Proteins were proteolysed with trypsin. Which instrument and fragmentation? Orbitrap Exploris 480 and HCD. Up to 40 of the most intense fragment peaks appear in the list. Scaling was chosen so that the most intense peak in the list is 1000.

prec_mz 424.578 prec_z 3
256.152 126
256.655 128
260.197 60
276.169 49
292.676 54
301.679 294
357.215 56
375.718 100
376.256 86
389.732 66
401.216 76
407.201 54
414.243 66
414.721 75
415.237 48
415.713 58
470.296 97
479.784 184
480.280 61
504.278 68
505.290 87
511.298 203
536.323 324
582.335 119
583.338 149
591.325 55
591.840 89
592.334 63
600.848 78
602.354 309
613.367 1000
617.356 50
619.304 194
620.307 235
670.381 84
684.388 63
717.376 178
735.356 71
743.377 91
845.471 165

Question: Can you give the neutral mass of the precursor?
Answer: Neutral mass = 3 × (m/z − 1.00728) = 1270.712 Da.

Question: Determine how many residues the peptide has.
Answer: 11 residues in total.

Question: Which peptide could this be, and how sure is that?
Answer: AELLKDPETKK - 0.99

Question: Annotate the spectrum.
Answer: 292.676 y5-H2O++ | 301.679 y5++ | 357.215 internal-LKD | 376.256 y3 | 414.721 y7-NH3++ | 470.296 internal-LLKD | 479.784 y8++ | 505.290 y4 | 536.323 y9++ | 591.840 y10-H2O++ | 592.334 y10-NH3++ | 600.848 y10++ | 602.354 y5 | 670.381 b6 | 717.376 y6 | 845.471 y7

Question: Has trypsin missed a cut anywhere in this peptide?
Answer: The number of missed sites is 2: after K5 and K10.

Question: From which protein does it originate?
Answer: Uncharacterized protein (BHS09_37020, A0AAE6G750), residues 43 to 53; it is shared, with other genes numbering 1.

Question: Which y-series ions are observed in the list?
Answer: y3, y4, y5, y6, y7, y8, y9 and y10.